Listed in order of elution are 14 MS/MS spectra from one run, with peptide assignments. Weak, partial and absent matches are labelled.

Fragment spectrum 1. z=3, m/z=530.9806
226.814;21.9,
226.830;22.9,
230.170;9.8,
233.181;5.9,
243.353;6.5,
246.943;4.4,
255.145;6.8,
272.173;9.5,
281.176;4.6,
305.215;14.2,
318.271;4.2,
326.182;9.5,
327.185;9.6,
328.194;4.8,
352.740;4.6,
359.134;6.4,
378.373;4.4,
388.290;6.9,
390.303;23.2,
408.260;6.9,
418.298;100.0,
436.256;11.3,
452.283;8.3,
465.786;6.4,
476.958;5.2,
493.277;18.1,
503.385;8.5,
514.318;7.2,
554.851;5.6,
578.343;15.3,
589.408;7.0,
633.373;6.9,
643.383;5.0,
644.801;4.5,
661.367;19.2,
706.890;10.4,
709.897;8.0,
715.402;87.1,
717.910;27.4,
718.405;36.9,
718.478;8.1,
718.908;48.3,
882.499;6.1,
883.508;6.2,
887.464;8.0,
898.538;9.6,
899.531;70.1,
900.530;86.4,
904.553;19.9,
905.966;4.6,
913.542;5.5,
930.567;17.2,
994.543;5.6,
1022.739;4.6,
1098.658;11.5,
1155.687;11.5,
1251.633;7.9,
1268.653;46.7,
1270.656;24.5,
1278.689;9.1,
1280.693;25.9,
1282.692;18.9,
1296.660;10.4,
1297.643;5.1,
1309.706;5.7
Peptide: (tmtpro)-MGPAPEK(tmtpro)PR - likely, 70% or something else - long shot, 30%
Annotated peaks:
272.173  y(2)
352.740  y(3)++
930.567  y(5)
465.786  y(5)++
1098.658  y(7)
1155.687  y(8)
578.343  y(8)++
436.256  b(1)
493.277  b(2)
661.367  b(4)
887.464  b(6)
255.145  y(2)-NH3
913.542  y(5)-NH3
408.260  a(1)
633.373  a(4)
305.215  tag ion

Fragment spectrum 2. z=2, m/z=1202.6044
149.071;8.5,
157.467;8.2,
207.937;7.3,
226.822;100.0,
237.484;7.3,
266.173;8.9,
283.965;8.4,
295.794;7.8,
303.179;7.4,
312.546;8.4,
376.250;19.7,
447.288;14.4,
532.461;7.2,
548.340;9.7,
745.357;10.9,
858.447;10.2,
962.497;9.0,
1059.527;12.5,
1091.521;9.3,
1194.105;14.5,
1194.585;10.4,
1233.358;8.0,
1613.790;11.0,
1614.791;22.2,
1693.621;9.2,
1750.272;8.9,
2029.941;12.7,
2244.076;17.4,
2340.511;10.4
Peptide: (tmtpro)-AATAGN(deam)GNEAAIEAQAAGVEQR - likely, 80% or (tmtpro)-AATAGNGN(deam)EAAIEAQAAGVEQR - long shot, 5%
These differ only in where the modification sits.
Annotated peaks (best match):
303.179  y(2)
858.447  y(8)
1613.790  y(16)
376.250  b(1)
447.288  b(2)
548.340  b(3)
962.497  b(8)
1091.521  b(9)
1194.105  p-NH3++

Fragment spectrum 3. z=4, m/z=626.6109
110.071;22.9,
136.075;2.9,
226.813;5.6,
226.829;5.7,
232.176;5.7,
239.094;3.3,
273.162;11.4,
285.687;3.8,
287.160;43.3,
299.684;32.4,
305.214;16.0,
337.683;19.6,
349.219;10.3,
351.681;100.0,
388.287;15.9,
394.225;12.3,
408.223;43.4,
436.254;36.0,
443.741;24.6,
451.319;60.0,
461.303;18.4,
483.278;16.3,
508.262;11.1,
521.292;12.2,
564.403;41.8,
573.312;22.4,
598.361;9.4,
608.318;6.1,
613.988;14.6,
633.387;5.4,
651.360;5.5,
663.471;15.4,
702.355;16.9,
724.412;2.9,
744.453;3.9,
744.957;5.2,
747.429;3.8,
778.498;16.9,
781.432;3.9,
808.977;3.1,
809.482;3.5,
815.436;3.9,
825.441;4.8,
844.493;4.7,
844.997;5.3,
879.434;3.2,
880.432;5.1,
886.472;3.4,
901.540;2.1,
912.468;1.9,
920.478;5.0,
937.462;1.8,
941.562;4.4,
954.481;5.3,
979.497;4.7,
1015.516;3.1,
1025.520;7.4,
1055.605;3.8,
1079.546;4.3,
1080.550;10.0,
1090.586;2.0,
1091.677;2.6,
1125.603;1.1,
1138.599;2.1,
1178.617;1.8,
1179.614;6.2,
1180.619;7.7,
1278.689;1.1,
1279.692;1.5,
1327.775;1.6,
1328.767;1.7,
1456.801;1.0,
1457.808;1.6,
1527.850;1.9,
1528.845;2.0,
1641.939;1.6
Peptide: (tmtpro)-MHELAEK(tmtpro)NYDVIK(tmtpro) picked at isotope +1 - near certain, 99%
Calculated mass: 2501.4134 Da
Explained intensity: 70%
Annotated peaks:
451.319  y(1)
564.403  y(2)
663.471  y(3)
778.498  y(4)
941.562  y(5)
1055.605  y(6)
744.453  y(7)++
808.977  y(8)++
844.493  y(9)++
436.254  b(1)
573.312  b(2)
287.160  b(2)++
702.355  b(3)
351.681  b(3)++
815.436  b(4)
408.223  b(4)++
886.472  b(5)
443.741  b(5)++
1015.516  b(6)
508.262  b(6)++
724.412  b(7)++
483.278  b(7)+++
781.432  b(8)++
521.292  b(8)+++
920.478  b(10)++
613.988  b(10)+++
633.387  int(AEK(tmtpro))
747.429  int(AEK(tmtpro)N)
825.441  int(K(tmtpro)NYD)
110.071  imm(H)
136.075  imm(Y)
305.214  tag ion
744.957  y(7)++ isotope
809.482  y(8)++ isotope
844.997  y(9)++ isotope

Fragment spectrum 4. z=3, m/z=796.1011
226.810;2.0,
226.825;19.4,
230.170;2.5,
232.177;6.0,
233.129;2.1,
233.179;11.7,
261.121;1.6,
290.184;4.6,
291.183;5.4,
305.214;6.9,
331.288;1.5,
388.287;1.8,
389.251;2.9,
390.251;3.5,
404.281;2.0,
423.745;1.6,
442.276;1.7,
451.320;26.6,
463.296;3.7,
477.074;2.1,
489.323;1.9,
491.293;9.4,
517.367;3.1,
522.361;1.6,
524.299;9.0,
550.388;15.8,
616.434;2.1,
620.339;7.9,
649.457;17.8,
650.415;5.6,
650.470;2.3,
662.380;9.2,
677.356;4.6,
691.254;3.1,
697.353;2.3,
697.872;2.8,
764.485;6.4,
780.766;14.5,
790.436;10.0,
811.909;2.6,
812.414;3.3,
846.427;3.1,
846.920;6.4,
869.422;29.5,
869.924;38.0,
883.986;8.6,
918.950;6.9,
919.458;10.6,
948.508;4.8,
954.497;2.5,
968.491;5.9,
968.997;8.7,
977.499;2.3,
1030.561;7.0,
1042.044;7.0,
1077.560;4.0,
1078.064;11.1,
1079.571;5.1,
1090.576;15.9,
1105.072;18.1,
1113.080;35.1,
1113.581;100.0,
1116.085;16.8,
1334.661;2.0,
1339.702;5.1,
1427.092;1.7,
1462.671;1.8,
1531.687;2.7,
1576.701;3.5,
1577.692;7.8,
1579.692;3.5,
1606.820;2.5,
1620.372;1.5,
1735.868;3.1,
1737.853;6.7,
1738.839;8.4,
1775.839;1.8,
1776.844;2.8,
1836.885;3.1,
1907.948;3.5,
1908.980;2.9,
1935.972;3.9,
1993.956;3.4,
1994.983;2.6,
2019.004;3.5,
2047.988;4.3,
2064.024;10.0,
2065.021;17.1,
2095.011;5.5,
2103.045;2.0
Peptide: (tmtpro)-WEGITRPYS(fo)AEDVVK(tmtpro) - toss-up, 60% or something else - toss-up, 40%
Annotated peaks:
451.320  y(1)
550.388  y(2)
649.457  y(3)
764.485  y(4)
1339.702  y(9)
883.986  y(13)++
948.508  y(14)++
491.293  b(1)
620.339  b(2)
677.356  b(3)
790.436  b(4)
524.299  b(6)++
811.909  b(11)++
1737.853  b(12)
869.422  b(12)++
1836.885  b(13)
918.950  b(13)++
1935.972  b(14)
968.491  b(14)++
1030.561  b(6)-NH3
463.296  a(1)
691.254  int(PYS(fo)AED)
305.214  tag ion
812.414  b(11)++ isotope
869.924  b(12)++ isotope
919.458  b(13)++ isotope
968.997  b(14)++ isotope

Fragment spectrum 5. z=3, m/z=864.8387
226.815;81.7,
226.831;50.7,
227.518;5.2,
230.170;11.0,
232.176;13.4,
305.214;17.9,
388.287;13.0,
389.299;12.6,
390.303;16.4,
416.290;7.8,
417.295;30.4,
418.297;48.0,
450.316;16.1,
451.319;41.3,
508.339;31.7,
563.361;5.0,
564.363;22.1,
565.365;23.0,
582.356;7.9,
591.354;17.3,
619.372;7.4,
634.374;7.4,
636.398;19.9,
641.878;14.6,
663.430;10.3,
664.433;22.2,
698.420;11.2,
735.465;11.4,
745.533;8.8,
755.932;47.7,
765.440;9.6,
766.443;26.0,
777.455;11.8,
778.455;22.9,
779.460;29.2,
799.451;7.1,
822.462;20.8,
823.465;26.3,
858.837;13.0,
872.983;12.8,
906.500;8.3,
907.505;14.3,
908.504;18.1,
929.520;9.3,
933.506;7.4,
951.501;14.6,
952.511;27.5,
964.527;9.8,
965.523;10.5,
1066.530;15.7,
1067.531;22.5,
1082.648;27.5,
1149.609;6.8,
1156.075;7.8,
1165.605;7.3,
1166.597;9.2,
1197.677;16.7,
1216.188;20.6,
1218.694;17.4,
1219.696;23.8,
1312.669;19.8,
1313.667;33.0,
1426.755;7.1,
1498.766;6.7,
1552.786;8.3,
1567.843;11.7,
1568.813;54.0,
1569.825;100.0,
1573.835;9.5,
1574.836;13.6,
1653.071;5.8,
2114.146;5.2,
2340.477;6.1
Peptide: (tmtpro)-SEIK(tmtpro)DTIN(deam)SFLVQGK(tmtpro) - near certain, 99%
Calculated mass: 2591.4992 Da
Explained intensity: 23%
Taxon: Bdellovibrio bacteriovorus
Annotated peaks:
451.319  y(1)
508.339  y(2)
636.398  y(3)
735.465  y(4)
1082.648  y(7)
1197.677  y(8)
634.374  b(3)
591.354  b(5)++
641.878  b(6)++
698.420  b(7)++
755.932  b(8)++
799.451  b(9)++
872.983  b(10)++
929.520  b(11)++
619.372  y(3)-NH3
858.837  p-H2O+++
305.214  tag ion

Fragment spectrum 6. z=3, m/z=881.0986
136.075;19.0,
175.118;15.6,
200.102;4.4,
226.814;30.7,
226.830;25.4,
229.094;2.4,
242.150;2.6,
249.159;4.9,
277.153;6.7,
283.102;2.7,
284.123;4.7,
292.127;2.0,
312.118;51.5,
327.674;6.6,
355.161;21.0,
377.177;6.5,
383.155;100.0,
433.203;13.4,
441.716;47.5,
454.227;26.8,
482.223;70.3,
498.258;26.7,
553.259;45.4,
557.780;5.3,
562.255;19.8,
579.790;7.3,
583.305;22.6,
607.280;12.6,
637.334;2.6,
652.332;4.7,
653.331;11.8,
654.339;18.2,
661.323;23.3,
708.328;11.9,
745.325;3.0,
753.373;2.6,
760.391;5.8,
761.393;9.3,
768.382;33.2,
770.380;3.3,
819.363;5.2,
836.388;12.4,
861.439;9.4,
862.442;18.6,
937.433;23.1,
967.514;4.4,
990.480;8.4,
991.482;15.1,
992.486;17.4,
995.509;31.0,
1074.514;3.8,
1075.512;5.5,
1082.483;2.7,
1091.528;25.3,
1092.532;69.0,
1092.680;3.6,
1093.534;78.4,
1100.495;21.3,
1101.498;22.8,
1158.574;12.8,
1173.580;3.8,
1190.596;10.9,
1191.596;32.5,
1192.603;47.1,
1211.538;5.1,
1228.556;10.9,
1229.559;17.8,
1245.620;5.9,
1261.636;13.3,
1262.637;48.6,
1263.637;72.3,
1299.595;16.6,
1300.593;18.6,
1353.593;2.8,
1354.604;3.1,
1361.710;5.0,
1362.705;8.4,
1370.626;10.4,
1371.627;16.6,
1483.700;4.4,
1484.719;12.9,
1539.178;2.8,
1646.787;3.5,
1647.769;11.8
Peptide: (tmtpro)-YDANNIYLAAQYTQTYN(-nh3)ATR - likely, 70% or something else - long shot, 30%
Annotated peaks:
175.118  y(1)
607.280  y(5)
708.328  y(6)
836.388  y(7)
937.433  y(8)
1100.495  y(9)
1228.556  y(10)
1299.595  y(11)
1370.626  y(12)
1483.700  y(13)
1646.787  y(14)
583.305  b(2)
654.339  b(3)
768.382  b(4)
995.509  b(6)
1158.574  b(7)
819.363  y(7)-NH3
1082.483  y(9)-H2O
1211.538  y(10)-NH3
1353.593  y(12)-NH3
967.514  a(6)
136.075  imm(Y)
1101.498  y(9) isotope
1300.593  y(11) isotope
1354.604  y(12)-NH3 isotope
1371.627  y(12) isotope

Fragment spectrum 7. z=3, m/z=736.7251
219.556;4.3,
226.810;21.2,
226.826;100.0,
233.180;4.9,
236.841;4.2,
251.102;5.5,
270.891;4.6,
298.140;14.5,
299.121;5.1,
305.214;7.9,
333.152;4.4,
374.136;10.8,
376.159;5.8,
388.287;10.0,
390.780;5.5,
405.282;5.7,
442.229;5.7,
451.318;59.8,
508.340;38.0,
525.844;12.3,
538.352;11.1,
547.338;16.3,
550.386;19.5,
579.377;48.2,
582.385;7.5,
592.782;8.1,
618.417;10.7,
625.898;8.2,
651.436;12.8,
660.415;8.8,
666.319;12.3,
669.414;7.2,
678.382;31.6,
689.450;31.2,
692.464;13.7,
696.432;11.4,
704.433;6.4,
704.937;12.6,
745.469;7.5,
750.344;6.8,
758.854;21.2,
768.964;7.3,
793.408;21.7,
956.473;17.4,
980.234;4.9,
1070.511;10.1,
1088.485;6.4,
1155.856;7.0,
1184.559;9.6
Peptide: (tmtpro)-ELMN(deam)YNNFNAIAGK(tmtpro) - near certain, 99%
Calculated mass: 2207.1542 Da
Explained intensity: 39%
Taxon: Bdellovibrio bacteriovorus
Annotated peaks:
451.318  y(1)
508.340  y(2)
579.377  y(3)
692.464  y(4)
547.338  b(2)
678.382  b(3)
793.408  b(4)
956.473  b(5)
1070.511  b(6)
1184.559  b(7)
333.152  int(FNA)
376.159  int(NNF)
305.214  tag ion

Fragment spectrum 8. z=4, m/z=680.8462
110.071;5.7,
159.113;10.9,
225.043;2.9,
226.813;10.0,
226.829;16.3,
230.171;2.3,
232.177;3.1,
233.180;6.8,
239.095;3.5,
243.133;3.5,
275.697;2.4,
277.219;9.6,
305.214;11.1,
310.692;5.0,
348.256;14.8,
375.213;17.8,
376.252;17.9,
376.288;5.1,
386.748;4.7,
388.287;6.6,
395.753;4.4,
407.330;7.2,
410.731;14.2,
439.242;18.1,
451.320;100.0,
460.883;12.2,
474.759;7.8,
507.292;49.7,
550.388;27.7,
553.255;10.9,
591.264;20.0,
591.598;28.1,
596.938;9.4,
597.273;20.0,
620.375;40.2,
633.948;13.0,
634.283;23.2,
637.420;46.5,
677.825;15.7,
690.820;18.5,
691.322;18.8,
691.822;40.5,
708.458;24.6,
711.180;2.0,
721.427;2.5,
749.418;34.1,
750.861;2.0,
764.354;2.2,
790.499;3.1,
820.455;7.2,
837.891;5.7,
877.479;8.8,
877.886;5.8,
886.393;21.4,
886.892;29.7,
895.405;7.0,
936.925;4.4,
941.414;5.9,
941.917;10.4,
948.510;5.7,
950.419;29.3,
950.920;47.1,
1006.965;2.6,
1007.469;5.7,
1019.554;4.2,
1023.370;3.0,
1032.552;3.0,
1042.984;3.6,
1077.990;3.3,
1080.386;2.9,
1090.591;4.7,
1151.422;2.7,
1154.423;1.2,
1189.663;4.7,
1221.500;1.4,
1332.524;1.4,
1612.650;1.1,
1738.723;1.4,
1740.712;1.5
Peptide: (tmtpro)-AYID(-h2o)AGADC(cam)IFTEALENEK(tmtpro) - toss-up, 40% or something else - toss-up, 60%
Annotated peaks:
451.320  y(1)
376.252  b(1)
749.418  b(4)
820.455  b(5)
877.479  b(6)
948.510  b(7)
348.256  a(1)
721.427  a(4)
305.214  tag ion

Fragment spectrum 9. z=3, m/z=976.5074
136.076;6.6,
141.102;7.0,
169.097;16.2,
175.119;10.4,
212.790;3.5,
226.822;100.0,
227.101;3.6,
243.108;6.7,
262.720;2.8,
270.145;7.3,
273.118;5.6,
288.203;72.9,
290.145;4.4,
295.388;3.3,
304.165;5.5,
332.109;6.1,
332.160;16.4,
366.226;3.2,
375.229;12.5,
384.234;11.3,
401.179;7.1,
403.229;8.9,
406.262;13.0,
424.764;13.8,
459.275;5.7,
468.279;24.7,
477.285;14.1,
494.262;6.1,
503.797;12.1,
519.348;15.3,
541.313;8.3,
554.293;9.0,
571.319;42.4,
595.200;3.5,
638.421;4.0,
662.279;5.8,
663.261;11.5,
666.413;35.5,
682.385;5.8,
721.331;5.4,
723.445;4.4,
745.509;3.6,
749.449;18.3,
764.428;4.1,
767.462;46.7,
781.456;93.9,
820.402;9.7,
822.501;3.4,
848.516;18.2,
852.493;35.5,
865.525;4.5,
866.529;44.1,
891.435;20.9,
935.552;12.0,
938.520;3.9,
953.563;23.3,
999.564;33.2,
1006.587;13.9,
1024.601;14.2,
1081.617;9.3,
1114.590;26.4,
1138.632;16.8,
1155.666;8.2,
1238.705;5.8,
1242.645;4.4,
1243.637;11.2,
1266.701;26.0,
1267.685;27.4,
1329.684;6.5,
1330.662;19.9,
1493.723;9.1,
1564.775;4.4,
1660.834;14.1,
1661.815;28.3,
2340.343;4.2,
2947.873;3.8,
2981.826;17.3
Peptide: (tmtpro)-TLFTVSAGGQPAYSQ(deam)DFAPLPADIR - very likely, 95%
Calculated mass: 2926.5037 Da
Explained intensity: 67%
Annotated peaks:
175.119  y(1)
288.203  y(2)
403.229  y(3)
571.319  y(5)
781.456  y(7)
852.493  y(8)
999.564  y(9)
1114.590  y(10)
1243.637  y(11)
1330.662  y(12)
1493.723  y(13)
1564.775  y(14)
1661.815  y(15)
406.262  b(1)
519.348  b(2)
666.413  b(3)
767.462  b(4)
866.529  b(5)
953.563  b(6)
1024.601  b(7)
1081.617  b(8)
1138.632  b(9)
1266.701  b(10)
554.293  y(5)-NH3
764.428  y(7)-NH3
749.449  b(4)-H2O
848.516  b(5)-H2O
935.552  b(6)-H2O
1006.587  b(7)-H2O
638.421  a(3)
1238.705  a(10)
141.102  int(PA-CO)
169.097  int(PA)
243.108  int(GGQ)
273.118  int(SAGG)
332.109  int(SQ(deam)D)
332.160  int(PAY)
494.262  int(PLPAD)
663.261  int(PAYSQ(deam)D)
136.076  imm(Y)

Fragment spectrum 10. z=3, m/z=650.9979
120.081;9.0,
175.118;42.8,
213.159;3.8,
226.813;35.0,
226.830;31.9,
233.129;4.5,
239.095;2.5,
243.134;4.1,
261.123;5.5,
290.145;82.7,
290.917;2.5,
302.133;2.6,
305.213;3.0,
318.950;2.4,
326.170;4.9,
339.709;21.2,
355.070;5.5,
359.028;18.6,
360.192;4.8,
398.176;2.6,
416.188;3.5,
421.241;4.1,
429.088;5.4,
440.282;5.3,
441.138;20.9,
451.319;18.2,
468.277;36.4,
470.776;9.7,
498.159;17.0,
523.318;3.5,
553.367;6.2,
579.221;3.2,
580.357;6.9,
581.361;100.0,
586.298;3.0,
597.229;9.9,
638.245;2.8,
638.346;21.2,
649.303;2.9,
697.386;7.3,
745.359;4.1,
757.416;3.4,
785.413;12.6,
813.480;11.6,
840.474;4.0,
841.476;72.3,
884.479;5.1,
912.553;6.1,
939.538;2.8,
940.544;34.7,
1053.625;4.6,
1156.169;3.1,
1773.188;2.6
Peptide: (tmtpro)-YIPYVIETAVGC(triox)DR - very likely, 90%
Calculated mass: 1949.9729 Da
Explained intensity: 65%
Taxon: Bdellovibrio bacteriovorus
Annotated peaks:
175.118  y(1)
290.145  y(2)
441.138  y(3)
498.159  y(4)
597.229  y(5)
468.277  b(1)
581.361  b(2)
841.476  b(4)
940.544  b(5)
1053.625  b(6)
579.221  y(5)-H2O
440.282  a(1)
553.367  a(2)
813.480  a(4)
912.553  a(5)
213.159  int(VI)
233.129  int(PY-CO)
243.134  int(IE)
261.123  int(PY)
302.133  int(ETA)
360.192  int(PYV)
305.213  tag ion

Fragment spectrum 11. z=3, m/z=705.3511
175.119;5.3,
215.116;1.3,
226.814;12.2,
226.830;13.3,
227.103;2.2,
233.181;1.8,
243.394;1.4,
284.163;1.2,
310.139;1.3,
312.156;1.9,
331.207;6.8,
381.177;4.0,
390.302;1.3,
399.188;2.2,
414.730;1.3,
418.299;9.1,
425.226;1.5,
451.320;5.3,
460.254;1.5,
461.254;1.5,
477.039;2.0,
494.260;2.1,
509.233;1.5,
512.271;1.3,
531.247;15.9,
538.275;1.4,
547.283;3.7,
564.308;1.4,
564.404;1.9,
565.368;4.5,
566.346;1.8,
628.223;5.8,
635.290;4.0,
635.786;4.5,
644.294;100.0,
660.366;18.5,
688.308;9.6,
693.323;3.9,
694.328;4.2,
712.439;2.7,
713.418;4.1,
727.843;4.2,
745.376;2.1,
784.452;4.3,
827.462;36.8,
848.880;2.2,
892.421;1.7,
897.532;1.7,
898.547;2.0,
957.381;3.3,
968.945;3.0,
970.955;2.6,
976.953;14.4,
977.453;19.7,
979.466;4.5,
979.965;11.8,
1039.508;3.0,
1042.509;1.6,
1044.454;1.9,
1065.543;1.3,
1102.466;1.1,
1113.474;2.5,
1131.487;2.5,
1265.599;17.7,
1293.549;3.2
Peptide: (tmtpro)-LFFDPETYDLSEVGR with a sodium ion in place of a proton (+21.982 Da); the site is not settled - very likely, 90%
Taxon: Bdellovibrio bacteriovorus
Annotated peaks:
175.119  y(1)
331.207  y(3)
460.254  y(4)
547.283  y(5)
660.366  y(6)
399.188  y(7)++
531.247  y(9)++
644.294  y(11)++
848.880  y(14)++
418.299  b(1)
565.368  b(2)
712.439  b(3)
827.462  b(4)
215.116  y(2)-NH3
1044.454  y(9)-NH3
635.290  y(11)-H2O++
635.786  y(11)-NH3++
390.302  a(1)
227.103  int(PE)
628.223  int(PETYD(na))

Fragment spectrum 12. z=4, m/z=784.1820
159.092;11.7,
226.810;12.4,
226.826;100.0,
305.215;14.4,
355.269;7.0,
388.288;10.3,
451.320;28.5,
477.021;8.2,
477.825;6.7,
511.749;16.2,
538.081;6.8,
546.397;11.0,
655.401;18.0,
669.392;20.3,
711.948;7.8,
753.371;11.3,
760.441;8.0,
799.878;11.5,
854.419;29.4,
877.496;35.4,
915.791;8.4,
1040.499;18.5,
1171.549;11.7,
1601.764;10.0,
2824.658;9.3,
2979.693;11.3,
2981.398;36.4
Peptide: (tmtpro)-AFN(deam)DTWMIENALLK(tmtpro)PEEAK(tmtpro) - very likely, 85% or something else - long shot, 15%
Calculated mass: 3132.6987 Da
Explained intensity: 39%
Taxon: Bdellovibrio bacteriovorus
Annotated peaks:
451.320  y(1)
877.496  y(5)
655.401  y(6)++
711.948  y(7)++
753.371  b(4)
854.419  b(5)
1040.499  b(6)
1171.549  b(7)
159.092  imm(W)
305.215  tag ion

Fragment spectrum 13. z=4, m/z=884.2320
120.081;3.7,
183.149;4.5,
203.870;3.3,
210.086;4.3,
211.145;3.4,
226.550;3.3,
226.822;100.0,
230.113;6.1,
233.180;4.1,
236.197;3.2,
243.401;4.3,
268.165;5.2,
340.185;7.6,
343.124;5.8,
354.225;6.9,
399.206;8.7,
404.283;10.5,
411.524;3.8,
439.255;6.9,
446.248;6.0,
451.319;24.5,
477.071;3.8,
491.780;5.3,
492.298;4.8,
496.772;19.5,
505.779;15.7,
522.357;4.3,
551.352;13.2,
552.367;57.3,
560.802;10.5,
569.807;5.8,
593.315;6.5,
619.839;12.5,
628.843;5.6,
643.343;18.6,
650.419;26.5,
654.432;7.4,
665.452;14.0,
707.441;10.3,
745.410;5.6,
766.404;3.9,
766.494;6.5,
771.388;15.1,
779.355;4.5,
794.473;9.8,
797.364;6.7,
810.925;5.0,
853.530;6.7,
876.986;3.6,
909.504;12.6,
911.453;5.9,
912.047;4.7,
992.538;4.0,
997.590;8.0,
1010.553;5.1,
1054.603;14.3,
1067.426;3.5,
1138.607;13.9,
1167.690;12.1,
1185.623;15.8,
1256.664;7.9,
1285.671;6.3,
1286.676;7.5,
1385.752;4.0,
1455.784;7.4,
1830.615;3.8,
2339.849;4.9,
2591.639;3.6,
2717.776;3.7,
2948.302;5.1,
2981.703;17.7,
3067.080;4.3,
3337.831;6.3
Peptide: (tmtpro)-VFVGSDTQFVAPIEVGDDAIIGSGSTITK(tmtpro) picked at isotope +2 - near certain, 99%
Calculated mass: 3530.9005 Da
Explained intensity: 41%
Taxon: Bdellovibrio bacteriovorus
Annotated peaks:
451.319  y(1)
552.367  y(2)
665.452  y(3)
766.494  y(4)
853.530  y(5)
997.590  y(7)
1054.603  y(8)
1167.690  y(9)
404.283  b(1)
551.352  b(2)
650.419  b(3)
707.441  b(4)
794.473  b(5)
909.504  b(6)
1010.553  b(7)
1138.607  b(8)
1285.671  b(9)
1455.784  b(11)
992.538  b(7)-H2O
268.165  int(VAP)
340.185  int(PIE)
439.255  int(PIEV)
120.081  imm(F)
1286.676  b(9) isotope

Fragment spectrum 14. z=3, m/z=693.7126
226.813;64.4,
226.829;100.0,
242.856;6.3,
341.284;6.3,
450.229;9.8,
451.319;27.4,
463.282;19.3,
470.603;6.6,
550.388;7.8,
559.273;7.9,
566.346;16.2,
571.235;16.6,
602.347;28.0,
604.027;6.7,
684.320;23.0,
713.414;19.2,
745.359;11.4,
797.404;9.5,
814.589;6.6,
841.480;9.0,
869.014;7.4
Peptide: (tmtpro)-DC(triox)LLIQLSQFDK(tmtpro) - very likely, 90%
Calculated mass: 2078.1215 Da
Explained intensity: 30%
Annotated peaks:
451.319  y(1)
566.346  y(2)
713.414  y(3)
841.480  y(4)
571.235  b(2)
684.320  b(3)
797.404  b(4)

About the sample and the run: Proteins were digested with trypsin. Mass spectrometer: Orbitrap Fusion Lumos.